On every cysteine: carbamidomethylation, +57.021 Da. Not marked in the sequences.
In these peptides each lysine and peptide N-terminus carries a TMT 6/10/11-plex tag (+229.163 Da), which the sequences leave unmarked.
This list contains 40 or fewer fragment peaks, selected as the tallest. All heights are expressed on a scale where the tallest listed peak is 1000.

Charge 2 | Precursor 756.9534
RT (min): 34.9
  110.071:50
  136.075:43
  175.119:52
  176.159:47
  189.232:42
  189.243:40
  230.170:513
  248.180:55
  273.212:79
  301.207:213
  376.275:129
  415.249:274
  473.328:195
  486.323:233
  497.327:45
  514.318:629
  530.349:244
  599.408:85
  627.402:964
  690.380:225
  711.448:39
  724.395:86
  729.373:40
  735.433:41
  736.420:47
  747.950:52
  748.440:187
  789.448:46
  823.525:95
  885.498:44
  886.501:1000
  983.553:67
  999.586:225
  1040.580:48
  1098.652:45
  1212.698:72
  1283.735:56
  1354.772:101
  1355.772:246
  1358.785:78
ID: ANVLPVCGPK
Assignment confidence: 0.99
Close rivals: none close
Formula: C62[13C]8H119N15[15N]2O17S
Error: +1.5 ppm
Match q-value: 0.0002
Precursor neutral mass: 1511.892 Da
Residues whose order the peaks leave open: none
Fragment matches:
- 230.170: whole tag
- 273.212: a1
- 301.207: b1
- 376.275: y1
- 415.249: b2
- 473.328: y2
- 486.323: a3
- 514.318: b3
- 530.349: y3
- 599.408: a4
- 627.402: b4
- 690.380: y4
- 747.950: parent-H2O++
- 748.440: parent-NH3++
- 789.448: y5
- 823.525: b6
- 886.501: y6
- 983.553: b7
- 999.586: y7
- 1040.580: b8
- 1098.652: y8
- 1212.698: y9

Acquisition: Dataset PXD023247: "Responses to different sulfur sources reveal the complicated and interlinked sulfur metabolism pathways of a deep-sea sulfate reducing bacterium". The sample was prepared from Oceanidesulfovibrio marinus. The sample: run type: fraction series; strain: CS1; material: cells. Enzymatic digestion was performed using trypsin. Measured on Q Exactive Plus (HCD).